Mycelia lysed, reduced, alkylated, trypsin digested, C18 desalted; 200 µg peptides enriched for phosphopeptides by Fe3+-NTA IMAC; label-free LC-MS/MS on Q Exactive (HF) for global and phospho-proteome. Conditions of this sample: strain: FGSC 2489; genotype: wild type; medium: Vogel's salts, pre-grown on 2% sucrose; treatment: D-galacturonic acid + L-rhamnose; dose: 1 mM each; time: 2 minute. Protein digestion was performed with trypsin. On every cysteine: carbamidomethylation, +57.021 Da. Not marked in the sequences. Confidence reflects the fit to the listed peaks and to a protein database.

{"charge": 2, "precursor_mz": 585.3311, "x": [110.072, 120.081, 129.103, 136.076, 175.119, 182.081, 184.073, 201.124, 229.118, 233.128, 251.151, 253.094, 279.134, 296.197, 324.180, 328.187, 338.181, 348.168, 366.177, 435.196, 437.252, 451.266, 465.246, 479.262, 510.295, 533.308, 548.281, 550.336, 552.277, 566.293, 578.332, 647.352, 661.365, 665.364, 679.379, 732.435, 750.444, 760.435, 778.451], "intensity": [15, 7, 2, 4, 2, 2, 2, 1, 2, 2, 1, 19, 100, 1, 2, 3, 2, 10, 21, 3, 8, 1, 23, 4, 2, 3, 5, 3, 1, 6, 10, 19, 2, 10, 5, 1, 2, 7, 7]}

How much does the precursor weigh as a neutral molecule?
1168.648 Da, which is the difference m/z − 1.00728 multiplied by 2.

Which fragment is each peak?
y2 (279.134), b4 (465.246), b3 (366.177), b6-H2O (647.352), b2 (253.094), H immonium (110.072), b3-H2O (348.168), b5 (578.332), b6 (665.364), a4 (437.252), b7-H2O (760.435), b7 (778.451), Y immonium (136.076), internal DLV (328.187), a5 (550.336), y1 (182.081), a3 (338.181), internal DL (229.118), b6-H2O++ (324.180), internal IS (201.124)

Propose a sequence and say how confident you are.
HDLVISLIPY
Chance of being right: 0.99